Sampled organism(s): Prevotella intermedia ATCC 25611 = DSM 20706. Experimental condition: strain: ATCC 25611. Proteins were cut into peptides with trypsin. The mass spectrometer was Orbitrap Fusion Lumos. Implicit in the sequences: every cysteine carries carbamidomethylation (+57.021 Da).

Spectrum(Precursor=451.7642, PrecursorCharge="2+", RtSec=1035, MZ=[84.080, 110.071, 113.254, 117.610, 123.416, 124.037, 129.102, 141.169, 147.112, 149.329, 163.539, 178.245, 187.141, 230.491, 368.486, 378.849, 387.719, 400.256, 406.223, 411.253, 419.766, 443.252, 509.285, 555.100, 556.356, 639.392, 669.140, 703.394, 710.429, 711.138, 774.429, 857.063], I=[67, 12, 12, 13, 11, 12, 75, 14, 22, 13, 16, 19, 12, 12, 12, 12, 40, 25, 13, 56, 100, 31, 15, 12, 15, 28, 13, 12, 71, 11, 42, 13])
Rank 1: KAM(ox)RPGVK
Confidence in the match: confident, 99%
Modifications: oxidation on M3; Theoretical neutral mass: 901.5168 Da; Explained intensity: 64%; Cleavages seen: 5 of 7
Fragment annotation: 84.080 (Imm-K-NH3); 129.102 (y1-H2O); 147.112 (y1); 387.719 (y7 2+); 400.256 (y4); 419.766 (precursor-CH4SO 2+); 443.252 (precursor-NH3 2+); 556.356 (y5); 639.392 (y6-CH4SO); 703.394 (y6); 710.429 (y7-CH4SO); 774.429 (y7)